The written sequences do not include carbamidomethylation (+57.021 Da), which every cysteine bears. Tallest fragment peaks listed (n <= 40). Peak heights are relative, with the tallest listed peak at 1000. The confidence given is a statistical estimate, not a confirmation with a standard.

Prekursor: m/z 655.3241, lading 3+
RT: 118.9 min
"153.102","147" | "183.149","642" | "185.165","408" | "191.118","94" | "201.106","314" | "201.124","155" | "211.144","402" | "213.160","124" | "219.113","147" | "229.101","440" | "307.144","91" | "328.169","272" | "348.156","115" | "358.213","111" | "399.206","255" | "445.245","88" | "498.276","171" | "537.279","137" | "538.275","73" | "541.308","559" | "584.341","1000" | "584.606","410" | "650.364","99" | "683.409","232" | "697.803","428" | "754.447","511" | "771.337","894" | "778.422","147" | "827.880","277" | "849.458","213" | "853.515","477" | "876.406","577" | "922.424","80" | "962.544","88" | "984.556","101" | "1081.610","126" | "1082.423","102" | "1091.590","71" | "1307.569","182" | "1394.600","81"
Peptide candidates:
- VIPLFSPQCGECRICK: 99%
PTMs: only the fixed ones; Chemical formula: C84H138N24O24S3; Error: +1.4 ppm; Matched intensity: 39%; Backbone bonds with an ion: 8 of 15; From protein: Alcohol dehydrogenase 1 (Adh1, P00329)
Marked peaks:
"153.102","147" ? | "183.149","642" ? | "185.165","408" a(2) | "191.118","94" ? | "201.106","314" ? | "201.124","155" ? | "211.144","402" ? | "213.160","124" b(2) | "219.113","147" ? | "229.101","440" ? | "307.144","91" y(2) | "328.169","272" ? | "348.156","115" ? | "358.213","111" internal PLF | "399.206","255" ? | "445.245","88" internal PLFS | "498.276","171" ? | "537.279","137" ? | "538.275","73" ? | "541.308","559" ? | "584.341","1000" ? | "584.606","410" y(14)+++ | "650.364","99" ? | "683.409","232" ? | "697.803","428" y(11)++ | "754.447","511" b(7) | "771.337","894" y(12)++ | "778.422","147" ? | "827.880","277" y(13)++ | "849.458","213" ? | "853.515","477" ? | "876.406","577" y(14)++ | "922.424","80" y(7) | "962.544","88" ? | "984.556","101" ? | "1081.610","126" ? | "1082.423","102" ? | "1091.590","71" ? | "1307.569","182" y(10) | "1394.600","81" y(11)
Apparently also in the isolation window: EVPMVAVPPVGSK, 2+, precursor 655.36. Ions: 584.341 [y(6)] | 683.409 [y(7)] | 853.515 [y(9)] | 984.556 [y(10)] | 1081.610 [y(11)]

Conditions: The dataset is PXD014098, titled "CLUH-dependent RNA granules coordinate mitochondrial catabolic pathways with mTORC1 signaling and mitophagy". The sample derives from Mus musculus. Experimental condition: material: primary hepatocytes; genotype: liver-specific Cluh knockout. The proteins underwent trypsin digestion. Run on Q Exactive, fragmented with HCD.